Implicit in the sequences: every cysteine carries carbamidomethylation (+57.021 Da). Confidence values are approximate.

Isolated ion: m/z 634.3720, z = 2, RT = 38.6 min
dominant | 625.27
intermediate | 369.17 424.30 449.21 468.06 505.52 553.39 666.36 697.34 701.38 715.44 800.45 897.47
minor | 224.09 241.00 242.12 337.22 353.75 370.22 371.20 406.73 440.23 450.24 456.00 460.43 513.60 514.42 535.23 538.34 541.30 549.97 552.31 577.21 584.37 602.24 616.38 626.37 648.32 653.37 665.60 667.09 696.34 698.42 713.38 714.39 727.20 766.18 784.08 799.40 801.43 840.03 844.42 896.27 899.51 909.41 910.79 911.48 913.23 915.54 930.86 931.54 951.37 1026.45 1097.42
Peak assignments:
y6	713.38
y7	800.45
y9	1026.45
b2	242.12
b4	468.06
y6-NH3	696.34
b2-H2O	224.09
b6-NH3	653.37
a4	440.23
y8^2 or b8^2	449.21
y8 or b8	897.47
precursor-H2O^2	625.27
y7 13C	801.43
Interpretation: KLEPSDKVVPR
Confidence: 80%

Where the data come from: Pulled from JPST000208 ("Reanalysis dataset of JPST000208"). Species sampled: Homo sapiens. Sample details: material: cultured cells; health: colorectal cancer; mixed cell lines: SW480 (non-metastatic) and SW620 (metastatic). Proteins were digested with trypsin. Data were collected on LTQ Orbitrap Velos. Fragment masses are of low resolution, good to about 0.5 m/z.